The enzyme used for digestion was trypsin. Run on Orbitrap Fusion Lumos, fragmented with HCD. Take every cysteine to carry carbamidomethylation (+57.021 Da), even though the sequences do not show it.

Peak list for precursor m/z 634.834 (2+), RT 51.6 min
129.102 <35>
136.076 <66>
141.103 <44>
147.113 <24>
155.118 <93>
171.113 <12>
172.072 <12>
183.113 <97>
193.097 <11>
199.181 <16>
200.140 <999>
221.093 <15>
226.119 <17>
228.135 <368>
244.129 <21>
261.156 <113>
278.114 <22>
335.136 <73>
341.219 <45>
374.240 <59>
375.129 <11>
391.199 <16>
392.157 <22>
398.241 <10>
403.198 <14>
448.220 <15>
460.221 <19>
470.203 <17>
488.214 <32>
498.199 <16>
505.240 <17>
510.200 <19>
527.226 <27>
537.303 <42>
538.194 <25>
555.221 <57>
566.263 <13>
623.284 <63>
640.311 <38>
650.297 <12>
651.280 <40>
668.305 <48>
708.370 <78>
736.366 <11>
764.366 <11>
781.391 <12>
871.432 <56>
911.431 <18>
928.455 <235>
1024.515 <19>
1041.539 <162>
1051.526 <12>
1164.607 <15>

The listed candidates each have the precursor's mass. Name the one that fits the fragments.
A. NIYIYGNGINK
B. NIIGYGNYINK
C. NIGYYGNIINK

NIIGYGNYINK, option B. Count the b and y ions that match: 6 for A, 11 for B and 7 for C.

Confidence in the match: 0.99
Annotation: 129.102 = y1-H2O; 136.076 = imm Y; 147.113 = y1; 171.113 = internal IG; 172.072 = internal GN; 193.097 = internal GY-CO; 200.140 = a2; 221.093 = internal GY; 228.135 = b2; 244.129 = y2-NH3; 261.156 = y2; 278.114 = internal NY; 335.136 = internal YGN; 341.219 = b3; 374.240 = y3; 391.199 = internal NYI; 392.157 = internal GYGN; 398.241 = b4; 448.220 = internal GNYI; 498.199 = internal YGNY; 505.240 = internal NYIN; 537.303 = y4; 708.370 = y6; 871.432 = y7; 911.431 = y8-NH3; 928.455 = y8; 1024.515 = y9-NH3; 1041.539 = y9